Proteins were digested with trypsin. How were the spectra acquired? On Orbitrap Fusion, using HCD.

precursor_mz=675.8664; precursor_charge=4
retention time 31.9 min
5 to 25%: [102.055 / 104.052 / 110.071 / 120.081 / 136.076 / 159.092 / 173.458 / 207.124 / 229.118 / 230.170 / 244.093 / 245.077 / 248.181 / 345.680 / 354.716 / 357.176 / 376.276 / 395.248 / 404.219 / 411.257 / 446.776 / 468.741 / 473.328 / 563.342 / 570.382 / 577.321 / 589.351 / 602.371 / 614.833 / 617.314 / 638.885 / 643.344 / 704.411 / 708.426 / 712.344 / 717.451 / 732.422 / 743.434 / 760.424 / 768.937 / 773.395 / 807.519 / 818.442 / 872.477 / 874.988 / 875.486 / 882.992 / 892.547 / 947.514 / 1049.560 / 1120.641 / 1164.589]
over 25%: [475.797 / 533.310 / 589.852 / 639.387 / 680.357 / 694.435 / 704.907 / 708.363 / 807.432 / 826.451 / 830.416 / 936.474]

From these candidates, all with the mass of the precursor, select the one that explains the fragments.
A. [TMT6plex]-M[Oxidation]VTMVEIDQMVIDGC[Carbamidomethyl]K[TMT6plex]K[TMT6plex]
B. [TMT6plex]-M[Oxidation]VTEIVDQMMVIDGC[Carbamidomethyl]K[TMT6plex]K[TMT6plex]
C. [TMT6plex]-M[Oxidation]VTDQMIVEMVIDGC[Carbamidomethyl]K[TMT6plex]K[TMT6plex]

A.

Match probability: 0.99
Peak identities: 376.276 = y1, 475.797 = y4(2+), 533.310 = y5(2+), 589.852 = y6(2+), 639.387 = y7(2+), 704.907 = y8(2+), 768.937 = y9(2+), 826.451 = y10(2+), 882.992 = y11(2+), 947.514 = y12(2+), 577.321 = b3, 708.363 = b4, 807.432 = b5, 936.474 = b6, 1049.560 = b7, 1164.589 = b8, 760.424 = y9-17(2+), 743.434 = b5-64, 872.477 = b6-64, 229.118 = internal VE, 244.093 = internal DQ, 357.176 = internal IDQ, 102.055 = immonium E, 104.052 = immonium M, 230.170 = cleaved tag